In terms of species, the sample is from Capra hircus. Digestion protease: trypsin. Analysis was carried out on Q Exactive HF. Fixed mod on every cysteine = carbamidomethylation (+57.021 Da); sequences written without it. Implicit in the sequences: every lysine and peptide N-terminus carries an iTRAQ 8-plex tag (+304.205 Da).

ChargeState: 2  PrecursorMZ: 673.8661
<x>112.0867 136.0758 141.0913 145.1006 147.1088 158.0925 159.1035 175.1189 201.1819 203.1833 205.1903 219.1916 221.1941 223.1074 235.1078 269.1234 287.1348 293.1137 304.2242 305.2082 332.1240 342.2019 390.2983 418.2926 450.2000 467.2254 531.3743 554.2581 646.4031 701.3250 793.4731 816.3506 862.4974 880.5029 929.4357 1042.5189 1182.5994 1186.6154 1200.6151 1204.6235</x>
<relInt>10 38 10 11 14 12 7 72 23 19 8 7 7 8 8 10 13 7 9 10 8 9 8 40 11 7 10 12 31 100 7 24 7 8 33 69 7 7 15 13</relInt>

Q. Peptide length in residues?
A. Length: 8 residues.

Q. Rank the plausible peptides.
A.
- LLDFSYER [secure, 99%]

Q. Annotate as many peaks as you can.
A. 701.3250 y5 | 175.1189 y1 | 418.2926 b1 | 136.0758 imm Y | 929.4357 y7 | 646.4031 b3 | 816.3506 y6 | 287.1348 y2-NH3 | 554.2581 y4 | 158.0925 y1-NH3 | 450.2000 y3-NH3 | 269.1234 y4-NH3++ | 531.3743 b2 | 112.0867 imm R-NH3 | 235.1078 int. FS | 390.2983 a1 | 880.5029 b5 | 467.2254 y3 | 862.4974 b5-H2O | 793.4731 b4 | 293.1137 int. YE

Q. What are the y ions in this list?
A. y1, y3, y4, y5, y6 and y7.

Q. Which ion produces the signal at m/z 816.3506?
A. The peak at m/z 816.3506 is assigned to y6, which represents the last 6 residues (DFSYER), charge 1+.

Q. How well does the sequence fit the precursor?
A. Theoretical m/z 673.8665; mass error -0.6 ppm.